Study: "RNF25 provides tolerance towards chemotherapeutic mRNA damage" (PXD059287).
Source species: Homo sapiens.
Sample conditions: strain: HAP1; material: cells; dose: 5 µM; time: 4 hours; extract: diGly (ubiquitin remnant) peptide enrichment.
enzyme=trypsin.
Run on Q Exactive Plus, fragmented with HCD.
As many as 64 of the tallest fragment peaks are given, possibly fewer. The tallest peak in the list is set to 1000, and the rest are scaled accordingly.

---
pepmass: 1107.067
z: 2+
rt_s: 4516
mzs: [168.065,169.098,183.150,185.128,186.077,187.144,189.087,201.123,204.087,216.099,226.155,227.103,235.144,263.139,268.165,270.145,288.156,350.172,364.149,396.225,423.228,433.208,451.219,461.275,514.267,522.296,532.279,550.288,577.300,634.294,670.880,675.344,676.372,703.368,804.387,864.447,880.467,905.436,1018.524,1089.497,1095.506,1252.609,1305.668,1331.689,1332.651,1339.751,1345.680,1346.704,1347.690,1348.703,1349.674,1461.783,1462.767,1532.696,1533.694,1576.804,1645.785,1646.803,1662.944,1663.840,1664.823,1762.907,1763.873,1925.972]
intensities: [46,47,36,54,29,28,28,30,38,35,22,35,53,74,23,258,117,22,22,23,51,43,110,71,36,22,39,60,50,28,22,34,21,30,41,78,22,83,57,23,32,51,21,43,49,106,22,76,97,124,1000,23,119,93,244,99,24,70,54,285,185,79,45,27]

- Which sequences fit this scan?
  STVYVSNLPFSLTNNDLYR[+10.0083] (confident)

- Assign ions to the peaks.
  {"1349.674": "y11", "1663.840": "y14", "270.145": "b3-H2O", "1462.767": "y12", "288.156": "b3", "451.219": "b4", "1576.804": "y13", "905.436": "y7", "1762.907": "y15", "864.447": "b8", "263.139": "int. VY", "461.275": "y3", "1646.803": "y14-NH3", "550.288": "b5", "1018.524": "y8", "185.128": "y1", "235.144": "int. VY-CO", "1252.609": "y10", "423.228": "a4", "1332.651": "y11-NH3", "433.208": "b4-H2O", "804.387": "y6", "532.279": "b5-H2O", "216.099": "int. TN", "675.344": "y11++", "201.123": "int. TV", "189.087": "b2", "1925.972": "y16", "350.172": "int. YVS", "522.296": "a5"}

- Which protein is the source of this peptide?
  Zinc finger CCHC-type and RNA-binding motif-containing protein 1 (ZCRB1, Q8TBF4), residues 10 to 28.

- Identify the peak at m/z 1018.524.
  What appears at m/z 1018.524 is y8, namely the last 8 residues (LTNNDLYR), charge 1+.